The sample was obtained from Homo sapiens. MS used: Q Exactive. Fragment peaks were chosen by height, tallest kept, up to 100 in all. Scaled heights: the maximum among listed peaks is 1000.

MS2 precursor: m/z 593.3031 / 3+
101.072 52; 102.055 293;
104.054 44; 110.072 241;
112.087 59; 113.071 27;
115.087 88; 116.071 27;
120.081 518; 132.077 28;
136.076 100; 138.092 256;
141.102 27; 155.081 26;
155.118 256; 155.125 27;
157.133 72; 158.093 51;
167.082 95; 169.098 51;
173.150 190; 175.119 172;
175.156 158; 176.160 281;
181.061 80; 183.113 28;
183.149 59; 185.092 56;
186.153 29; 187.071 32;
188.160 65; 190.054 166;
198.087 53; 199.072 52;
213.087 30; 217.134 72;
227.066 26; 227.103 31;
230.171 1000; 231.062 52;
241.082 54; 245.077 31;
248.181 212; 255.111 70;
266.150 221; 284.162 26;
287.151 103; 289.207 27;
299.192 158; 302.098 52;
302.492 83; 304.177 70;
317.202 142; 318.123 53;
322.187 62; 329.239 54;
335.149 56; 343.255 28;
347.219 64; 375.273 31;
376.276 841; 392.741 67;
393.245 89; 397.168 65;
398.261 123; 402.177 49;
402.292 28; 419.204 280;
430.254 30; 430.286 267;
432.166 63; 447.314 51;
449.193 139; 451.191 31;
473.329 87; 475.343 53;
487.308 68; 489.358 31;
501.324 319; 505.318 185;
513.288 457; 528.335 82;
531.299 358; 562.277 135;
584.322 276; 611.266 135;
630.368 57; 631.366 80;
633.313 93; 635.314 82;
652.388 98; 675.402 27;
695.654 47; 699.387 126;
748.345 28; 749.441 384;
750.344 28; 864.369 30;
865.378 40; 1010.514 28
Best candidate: (+229.16)-S(+79.97)VDFRDPFEK(+229.16) (firm, 99%)
Theoretical neutral mass: 1776.8853 Da
Error: +1.2 ppm
Explained intensity: 40%
Backbone bonds with an ion: 6 of 9
Protein: E3 ubiquitin-protein ligase RBBP6 (RBBP6, Q7Z6E9)
Location: 815-824
Species: Homo sapiens
Order not fixed by the main ion series: V2-D3, F4-D6
Peak assignments: 102.06 is Imm-E; 112.09 is Imm-R-NH3; 120.08 is Imm-F; 230.17 is cleaved tag; 376.28 is y1; 397.17 is b1; 398.26 is b2-H3PO4; 419.20 is int(DFR); 487.31 is y2-H2O; 505.32 is y2; 513.29 is b3-H3PO4; 584.32 is y7++; 611.27 is b3; 652.39 is y3; 749.44 is y4